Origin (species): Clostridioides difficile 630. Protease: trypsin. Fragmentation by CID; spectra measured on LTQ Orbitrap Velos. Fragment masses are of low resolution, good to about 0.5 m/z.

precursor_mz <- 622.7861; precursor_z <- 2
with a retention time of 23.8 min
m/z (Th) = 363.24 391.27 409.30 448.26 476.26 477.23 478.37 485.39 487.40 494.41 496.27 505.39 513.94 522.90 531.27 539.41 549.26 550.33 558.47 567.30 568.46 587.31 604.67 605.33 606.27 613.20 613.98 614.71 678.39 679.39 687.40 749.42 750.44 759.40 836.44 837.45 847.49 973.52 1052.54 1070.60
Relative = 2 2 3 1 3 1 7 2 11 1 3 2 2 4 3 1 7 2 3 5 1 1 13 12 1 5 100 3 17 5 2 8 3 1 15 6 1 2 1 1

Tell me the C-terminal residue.
R (arginine).

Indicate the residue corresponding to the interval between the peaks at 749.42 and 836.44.
gap=87.02; residue=serine (S); residue mass=87.03

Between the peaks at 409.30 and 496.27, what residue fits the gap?
Observed 86.97, residue mass 87.03, matched to serine (S).

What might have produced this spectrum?
* EAAHSAPSFGDR - 0.99

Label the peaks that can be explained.
ion	m/z
b4-H2O	391.27
b4	409.30
y4-H2O	476.26
y9++	487.40
b5	496.27
y10++	522.90
b6-H2O	549.26
b6-H2O iso1	550.33
y11++	558.47
b6	567.30
b6 iso1	568.46
p-H2O++	613.98
y6	678.39
y6 iso1	679.39
y7	749.42
y7 iso1	750.44
y8	836.44
y8 iso1	837.45

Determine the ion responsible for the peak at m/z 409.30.
The peak at m/z 409.30 is the ion b4, which here means the first 4 residues (EAAH), charge 1+.